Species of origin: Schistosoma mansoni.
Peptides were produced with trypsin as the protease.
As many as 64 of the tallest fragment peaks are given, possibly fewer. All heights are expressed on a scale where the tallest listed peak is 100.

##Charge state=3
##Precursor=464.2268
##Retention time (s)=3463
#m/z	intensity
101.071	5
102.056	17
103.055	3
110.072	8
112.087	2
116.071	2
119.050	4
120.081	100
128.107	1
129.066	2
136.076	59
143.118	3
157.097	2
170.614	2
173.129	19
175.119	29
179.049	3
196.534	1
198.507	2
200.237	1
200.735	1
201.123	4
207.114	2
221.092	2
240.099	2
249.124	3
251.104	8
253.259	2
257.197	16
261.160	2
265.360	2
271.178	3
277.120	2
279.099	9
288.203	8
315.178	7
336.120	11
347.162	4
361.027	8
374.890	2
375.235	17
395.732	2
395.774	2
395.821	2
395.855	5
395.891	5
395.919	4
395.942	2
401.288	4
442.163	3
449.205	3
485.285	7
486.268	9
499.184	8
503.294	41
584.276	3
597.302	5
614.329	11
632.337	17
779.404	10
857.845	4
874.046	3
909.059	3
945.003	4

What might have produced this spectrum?
YDYGIFEQSIR
Match confidence: firm, 99%

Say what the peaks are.
101.071 Imm-Q; 102.056 Imm-E; 112.087 Imm-R-NH3; 120.081 Imm-F; 136.076 Imm-Y; 173.129 SI-CO internal; 175.119 y1; 201.123 SI internal; 221.092 YG internal; 249.124 FE-CO internal; 251.104 a2; 261.160 IF internal; 271.178 y2-NH3; 277.120 FE internal; 279.099 b2; 288.203 y2; 336.120 DYG internal; 375.235 y3; 442.163 b3; 449.205 DYGI internal; 485.285 y4-H2O; 486.268 y4-NH3; 499.184 b4; 503.294 y4; 614.329 y5-H2O; 632.337 y5; 779.404 y6

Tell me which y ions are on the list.
y1, y2, y3, y4, y5 and y6.